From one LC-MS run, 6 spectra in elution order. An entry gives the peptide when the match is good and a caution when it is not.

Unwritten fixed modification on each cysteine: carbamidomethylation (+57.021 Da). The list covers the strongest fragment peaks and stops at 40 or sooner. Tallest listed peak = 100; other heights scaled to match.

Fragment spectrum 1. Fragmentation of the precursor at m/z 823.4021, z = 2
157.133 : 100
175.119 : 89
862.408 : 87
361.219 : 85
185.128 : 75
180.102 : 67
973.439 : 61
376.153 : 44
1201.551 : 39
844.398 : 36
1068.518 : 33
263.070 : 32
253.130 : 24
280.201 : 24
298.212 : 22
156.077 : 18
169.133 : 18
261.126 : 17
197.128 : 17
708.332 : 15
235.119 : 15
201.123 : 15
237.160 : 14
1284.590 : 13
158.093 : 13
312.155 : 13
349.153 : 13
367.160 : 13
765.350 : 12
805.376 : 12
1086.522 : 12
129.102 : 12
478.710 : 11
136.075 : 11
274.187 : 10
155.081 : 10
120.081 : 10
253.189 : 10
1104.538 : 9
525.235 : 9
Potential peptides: unassigned

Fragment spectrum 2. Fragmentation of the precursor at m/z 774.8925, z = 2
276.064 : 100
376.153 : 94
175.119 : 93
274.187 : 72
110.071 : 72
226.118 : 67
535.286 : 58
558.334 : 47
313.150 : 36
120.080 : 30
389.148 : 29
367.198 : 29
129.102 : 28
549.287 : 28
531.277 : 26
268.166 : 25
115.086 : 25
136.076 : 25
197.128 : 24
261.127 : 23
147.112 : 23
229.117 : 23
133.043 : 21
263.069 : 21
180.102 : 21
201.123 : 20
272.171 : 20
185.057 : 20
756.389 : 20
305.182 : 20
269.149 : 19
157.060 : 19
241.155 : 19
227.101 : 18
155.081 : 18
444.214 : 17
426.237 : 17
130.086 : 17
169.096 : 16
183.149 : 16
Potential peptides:
  CDLAGPLSSLPAGYK, 0.60
  anything else, 0.40
Matched peaks: 147.112: y1 | 367.198: y3 | 535.286: y5 | 276.064: b2 | 389.148: b3 | 129.102: y1-H2O | 130.086: y1-NH3 | 133.043: a1 | 226.118: internal-AGP | 268.166: internal-GPL | 136.076: immonium Y

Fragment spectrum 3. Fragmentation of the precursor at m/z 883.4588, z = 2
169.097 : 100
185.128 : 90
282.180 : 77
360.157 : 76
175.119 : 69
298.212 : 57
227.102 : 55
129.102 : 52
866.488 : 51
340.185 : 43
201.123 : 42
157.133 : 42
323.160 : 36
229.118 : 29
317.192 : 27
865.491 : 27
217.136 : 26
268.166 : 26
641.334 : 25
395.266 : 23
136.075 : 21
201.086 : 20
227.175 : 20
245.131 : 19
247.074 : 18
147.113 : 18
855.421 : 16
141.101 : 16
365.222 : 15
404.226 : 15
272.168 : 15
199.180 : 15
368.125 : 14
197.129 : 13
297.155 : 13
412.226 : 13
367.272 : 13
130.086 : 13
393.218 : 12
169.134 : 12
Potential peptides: unknown

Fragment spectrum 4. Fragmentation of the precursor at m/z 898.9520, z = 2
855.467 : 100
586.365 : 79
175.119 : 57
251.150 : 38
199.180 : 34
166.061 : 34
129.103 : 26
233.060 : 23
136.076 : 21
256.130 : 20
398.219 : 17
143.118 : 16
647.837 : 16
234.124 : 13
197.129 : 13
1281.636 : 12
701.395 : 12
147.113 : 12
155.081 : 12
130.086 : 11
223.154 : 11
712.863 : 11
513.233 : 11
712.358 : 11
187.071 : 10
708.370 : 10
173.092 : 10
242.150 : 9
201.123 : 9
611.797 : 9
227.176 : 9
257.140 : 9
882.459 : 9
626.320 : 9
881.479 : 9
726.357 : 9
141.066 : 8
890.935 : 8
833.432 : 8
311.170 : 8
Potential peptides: no confident match

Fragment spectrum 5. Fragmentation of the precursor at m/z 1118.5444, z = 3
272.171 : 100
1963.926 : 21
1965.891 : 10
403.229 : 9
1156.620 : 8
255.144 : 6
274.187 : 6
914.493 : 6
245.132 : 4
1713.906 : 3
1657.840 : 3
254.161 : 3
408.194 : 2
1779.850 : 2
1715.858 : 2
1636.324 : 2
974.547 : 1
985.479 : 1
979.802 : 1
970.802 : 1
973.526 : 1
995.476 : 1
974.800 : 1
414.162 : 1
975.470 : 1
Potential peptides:
  TKEPGSGGEPLYQQIAMTLHEAEM[+15.9949]ADPALPR, 0.30
  TKEPGSGGEPLYQQIAM[+15.9949]TLHEAEMADPALPR, 0.20
  anything else, 0.50
Matched peaks under the best match: 272.171: y2 | 254.161: y2-H2O | 255.144: y2-NH3

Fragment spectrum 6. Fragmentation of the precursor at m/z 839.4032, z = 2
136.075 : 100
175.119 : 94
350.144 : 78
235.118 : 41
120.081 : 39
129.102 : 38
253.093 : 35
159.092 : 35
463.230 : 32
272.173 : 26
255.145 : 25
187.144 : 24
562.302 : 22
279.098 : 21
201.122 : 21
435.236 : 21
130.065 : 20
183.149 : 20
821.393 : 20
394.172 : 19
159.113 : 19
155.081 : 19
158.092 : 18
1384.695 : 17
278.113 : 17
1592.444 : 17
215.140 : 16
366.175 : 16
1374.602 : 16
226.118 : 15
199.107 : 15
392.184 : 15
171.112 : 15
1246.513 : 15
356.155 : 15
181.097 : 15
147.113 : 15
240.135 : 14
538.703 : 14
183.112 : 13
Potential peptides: none found

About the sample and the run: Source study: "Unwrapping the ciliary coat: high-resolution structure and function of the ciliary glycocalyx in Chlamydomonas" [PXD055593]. Organism(s): Chlamydomonas reinhardtii. The study characterises the ciliary glycocalyx of Chlamydomonas reinhardtii, whose main component is the mucin-like glycoprotein FMG1B, using cryo-EM, cryo-ET and proteomics, and compares wild type with fmg1b and fmg1a-fmg1b mutants. The runs deposited here are in-source CID LC-MS/MS analyses of isolated cilia from the wild-type strain, used to identify N-glycosites of FMG1B. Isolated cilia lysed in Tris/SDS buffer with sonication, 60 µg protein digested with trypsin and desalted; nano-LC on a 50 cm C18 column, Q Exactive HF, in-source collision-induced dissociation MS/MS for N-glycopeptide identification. Peptides were generated by digestion with trypsin. The instrument in this experiment was Q Exactive HF; ions were fragmented by HCD.